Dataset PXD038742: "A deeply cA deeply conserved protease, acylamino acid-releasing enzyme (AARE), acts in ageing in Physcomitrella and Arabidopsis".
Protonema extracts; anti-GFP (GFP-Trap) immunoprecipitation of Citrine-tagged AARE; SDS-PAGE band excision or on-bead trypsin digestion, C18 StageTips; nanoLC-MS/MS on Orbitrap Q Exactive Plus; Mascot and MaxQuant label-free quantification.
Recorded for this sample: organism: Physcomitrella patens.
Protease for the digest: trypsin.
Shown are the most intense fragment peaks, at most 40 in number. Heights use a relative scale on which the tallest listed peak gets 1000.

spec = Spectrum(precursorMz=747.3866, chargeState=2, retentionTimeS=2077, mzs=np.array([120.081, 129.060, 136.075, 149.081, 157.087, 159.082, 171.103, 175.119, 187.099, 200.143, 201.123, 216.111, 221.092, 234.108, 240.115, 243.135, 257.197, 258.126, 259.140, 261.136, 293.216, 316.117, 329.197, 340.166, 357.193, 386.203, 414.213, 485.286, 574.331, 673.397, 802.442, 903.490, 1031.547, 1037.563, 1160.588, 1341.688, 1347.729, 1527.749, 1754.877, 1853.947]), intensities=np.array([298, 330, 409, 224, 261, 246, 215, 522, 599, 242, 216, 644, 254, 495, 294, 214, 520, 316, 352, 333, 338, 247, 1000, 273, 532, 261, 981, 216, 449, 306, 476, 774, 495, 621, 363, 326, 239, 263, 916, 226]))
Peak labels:
903.490: y8
175.119: y1
1031.547: y9
802.442: y7
574.331: y5
136.075: Imm-Y
1160.588: y10
673.397: y6
221.092: b2
Best candidate: YGIEQTEVSAIQR (confidence 0.99)
Mods: none; Calculated monoisotopic mass: 1492.7522 Da; Error: +4.3 ppm; Share of listed intensity explained: 25%; Backbone bonds with an ion: 8 of 12; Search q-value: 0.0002; Order not fixed by the main ion series: Y1-G2, S9-Q12